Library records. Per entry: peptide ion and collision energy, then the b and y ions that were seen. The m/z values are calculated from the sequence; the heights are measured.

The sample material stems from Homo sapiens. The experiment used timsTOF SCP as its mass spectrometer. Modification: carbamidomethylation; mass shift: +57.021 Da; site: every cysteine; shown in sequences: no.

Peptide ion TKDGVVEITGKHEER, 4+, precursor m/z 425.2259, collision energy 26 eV
285.635 | 77 [y4²⁺] / 304.162 | 79 [y2] / 345.177 | 77 [b3] / 349.683 | 54 [y5²⁺] / 378.193 | 62 [y6²⁺]
402.198 | 66 [b4] / 428.717 | 69 [y7²⁺] / 433.204 | 49 [y3] / 485.259 | 100 [y8²⁺] / 501.267 | 82 [b5]
549.781 | 66 [y9²⁺] / 570.263 | 76 [y4] / 599.315 | 38 [y10²⁺] / 600.335 | 43 [b6] / 698.358 | 57 [y5]
729.378 | 34 [b7] / 755.379 | 41 [y6] / 856.427 | 38 [y7]

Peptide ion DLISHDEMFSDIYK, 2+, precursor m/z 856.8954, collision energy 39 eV
310.176 | 85 [y2] / 342.202 | 71 [b3] / 429.234 | 100 [b4] / 538.287 | 66 [y4] / 625.319 | 80 [y5]
681.320 | 65 [b6] / 810.363 | 89 [b7] / 903.428 | 72 [y7] / 1032.471 | 50 [y8]

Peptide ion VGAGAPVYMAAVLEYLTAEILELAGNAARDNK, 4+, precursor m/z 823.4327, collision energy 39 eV
356.193 | 64 [b5] / 532.284 | 75 [y4] / 674.358 | 65 [y6] / 715.377 | 41 [b8] / 788.401 | 59 [y7]
843.444 | 100 [y16²⁺] / 845.422 | 18 [y8] / 846.418 | 59 [b9] / 899.987 | 54 [y17²⁺] / 916.460 | 54 [y9]
981.518 | 56 [y18²⁺] / 988.492 | 38 [b11] / 1087.560 | 52 [b12] / 1152.116 | 38 [y21²⁺] / 1200.645 | 32 [b13]

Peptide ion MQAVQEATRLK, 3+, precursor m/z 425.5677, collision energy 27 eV
260.106 | 33 [b2] / 331.143 | 41 [b3] / 359.216 | 54 [y6²⁺] / 416.298 | 26 [y3] / 423.246 | 85 [y7²⁺]
430.212 | 28 [b4] / 472.780 | 80 [y8²⁺] / 508.298 | 53 [y9²⁺] / 517.346 | 100 [y4] / 558.270 | 44 [b5]
572.328 | 96 [y10²⁺] / 588.383 | 95 [y5] / 717.425 | 73 [y6] / 845.484 | 57 [y7] / 944.552 | 29 [y8]

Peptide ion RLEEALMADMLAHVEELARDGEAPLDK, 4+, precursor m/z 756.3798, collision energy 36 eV
356.703 | 75 [b6²⁺] / 422.223 | 84 [b7²⁺] / 472.277 | 26 [y4] / 515.255 | 60 [b9²⁺] / 528.278 | 47 [b4]
543.314 | 40 [y5] / 580.776 | 83 [b10²⁺] / 599.315 | 77 [b5] / 637.318 | 83 [b11²⁺] / 657.338 | 59 [y12²⁺]
712.399 | 46 [b6] / 721.860 | 82 [y13²⁺] / 729.378 | 37 [y7] / 741.366 | 14 [b13²⁺] / 771.394 | 100 [y14²⁺]
790.900 | 72 [b14²⁺] / 839.923 | 68 [y15²⁺] / 843.439 | 54 [b7] / 855.421 | 38 [b15²⁺] / 875.442 | 8 [y16²⁺]
914.476 | 29 [b8] / 931.984 | 46 [y17²⁺] / 1029.503 | 60 [b9] / 1055.018 | 55 [y19²⁺] / 1160.544 | 30 [b10]
1344.665 | 20 [b12]

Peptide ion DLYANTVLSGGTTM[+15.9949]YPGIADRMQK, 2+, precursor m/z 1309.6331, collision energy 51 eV
562.313 | 100 [y4] / 677.340 | 68 [y5] / 678.309 | 86 [b6] / 977.494 | 42 [b9] / 1178.599 | 62 [y10]
1293.632 | 78 [b13]

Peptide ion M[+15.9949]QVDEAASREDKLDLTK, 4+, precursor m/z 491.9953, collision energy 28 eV
361.245 | 66 [y3] / 375.170 | 86 [b3] / 416.742 | 89 [y7²⁺] / 476.271 | 52 [y4] / 490.197 | 61 [b4]
638.349 | 92 [y11²⁺] / 673.867 | 100 [y12²⁺] / 738.389 | 67 [y13²⁺] / 795.902 | 32 [y14²⁺] / 832.477 | 81 [y7]

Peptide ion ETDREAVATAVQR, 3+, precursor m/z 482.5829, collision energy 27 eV
402.246 | 5 [y3] / 473.283 | 46 [y4] / 572.286 | 43 [b11²⁺] / 574.331 | 56 [y5] / 645.368 | 18 [y6]
658.849 | 100 [y12²⁺] / 744.436 | 46 [y7] / 801.374 | 44 [b7] / 872.411 | 49 [b8] / 1044.496 | 25 [b10]

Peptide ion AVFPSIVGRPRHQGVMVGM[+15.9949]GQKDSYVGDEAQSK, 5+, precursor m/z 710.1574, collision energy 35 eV
318.181 | 73 [b3] / 433.241 | 49 [y4] / 562.283 | 50 [y5] / 659.381 | 61 [b12²⁺] / 677.310 | 43 [y6]
734.332 | 38 [y7] / 756.352 | 91 [y14²⁺] / 801.455 | 64 [b15²⁺] / 833.400 | 52 [y8] / 858.381 | 67 [y16²⁺]
996.463 | 100 [y9]

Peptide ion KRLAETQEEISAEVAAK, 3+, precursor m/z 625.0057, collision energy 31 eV
218.150 | 46 [y2] / 285.203 | 28 [b2] / 289.187 | 7 [y3] / 350.211 | 3 [b6²⁺] / 388.255 | 38 [y4]
398.287 | 26 [b3] / 414.240 | 36 [b7²⁺] / 469.325 | 28 [b4] / 478.762 | 42 [b8²⁺] / 517.298 | 52 [y5]
543.283 | 59 [b9²⁺] / 587.801 | 38 [y11²⁺] / 588.335 | 72 [y6] / 598.367 | 37 [b5] / 599.825 | 74 [b10²⁺]
643.341 | 32 [b11²⁺] / 675.367 | 100 [y7] / 699.415 | 27 [b6] / 743.381 | 23 [b13²⁺] / 788.451 | 36 [y8]
827.473 | 26 [b7] / 917.494 | 25 [y9] / 956.516 | 29 [b8] / 1046.536 | 20 [y10] / 1085.559 | 39 [b9]

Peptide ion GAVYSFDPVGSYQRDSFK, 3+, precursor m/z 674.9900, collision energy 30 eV
381.213 | 45 [y3] / 391.198 | 36 [b4] / 496.240 | 40 [y4] / 515.751 | 61 [y8²⁺] / 642.323 | 36 [y11²⁺]
699.836 | 19 [y12²⁺] / 764.365 | 49 [b14²⁺] / 773.370 | 40 [y13²⁺] / 780.400 | 52 [y6] / 816.886 | 87 [y14²⁺]
898.418 | 100 [y15²⁺] / 943.463 | 44 [y7] / 947.952 | 75 [y16²⁺] / 1087.517 | 23 [y9]

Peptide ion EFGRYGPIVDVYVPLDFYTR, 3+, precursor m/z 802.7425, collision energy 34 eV
439.230 | 28 [y3] / 456.235 | 68 [y7²⁺] / 460.735 | 29 [b8²⁺] / 490.241 | 22 [b4] / 505.769 | 26 [y8²⁺]
567.783 | 100 [b10²⁺] / 586.298 | 28 [y4] / 587.301 | 35 [y9²⁺] / 617.317 | 45 [b11²⁺] / 698.848 | 34 [b12²⁺]
701.325 | 26 [y5] / 710.326 | 11 [b6] / 748.383 | 29 [b13²⁺] / 814.409 | 24 [y6] / 911.462 | 46 [y7]
920.462 | 3 [b8] / 1010.531 | 18 [y8] / 1019.531 | 10 [b9] / 1065.555 | 21 [y18²⁺] / 1116.554 | 3 [b19²⁺]
1134.558 | 31 [b10] / 1173.594 | 14 [y9] / 1233.626 | 18 [b11] / 1495.758 | 19 [b13]